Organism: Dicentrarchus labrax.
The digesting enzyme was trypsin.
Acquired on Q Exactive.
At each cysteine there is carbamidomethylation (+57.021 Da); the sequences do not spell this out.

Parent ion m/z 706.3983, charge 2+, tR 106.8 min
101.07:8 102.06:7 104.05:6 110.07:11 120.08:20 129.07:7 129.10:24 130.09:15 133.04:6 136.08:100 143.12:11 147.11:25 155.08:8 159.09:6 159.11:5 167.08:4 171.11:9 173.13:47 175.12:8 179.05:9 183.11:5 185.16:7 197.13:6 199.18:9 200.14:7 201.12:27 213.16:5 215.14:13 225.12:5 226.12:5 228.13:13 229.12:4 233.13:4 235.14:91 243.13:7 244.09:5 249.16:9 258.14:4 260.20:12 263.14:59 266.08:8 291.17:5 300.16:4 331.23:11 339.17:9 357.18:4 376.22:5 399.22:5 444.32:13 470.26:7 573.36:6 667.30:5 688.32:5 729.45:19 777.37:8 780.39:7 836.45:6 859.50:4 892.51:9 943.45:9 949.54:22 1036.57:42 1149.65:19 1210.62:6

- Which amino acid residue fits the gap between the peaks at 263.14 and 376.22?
  The gap equals 113.08 and corresponds to leucine or isoleucine (L/I), which has a residue mass of 113.08.

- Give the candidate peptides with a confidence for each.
  #1 VYLSGYGVELAIK | 99%

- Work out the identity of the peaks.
  102.06 → immonium E
129.10 → y1-H2O
130.09 → y1-NH3
136.08 → immonium Y
147.11 → y1
173.13 → internal LS-CO
183.11 → internal LS-H2O
201.12 → internal LS
215.14 → internal EL-CO
225.12 → internal EL-H2O
229.12 → internal VE
235.14 → a2
243.13 → internal EL
258.14 → internal LSG
260.20 → y2
263.14 → b2
331.23 → y3
376.22 → b3
399.22 → internal GVEL
444.32 → y4
573.36 → y5
729.45 → y7
892.51 → y8
949.54 → y9
1036.57 → y10
1149.65 → y11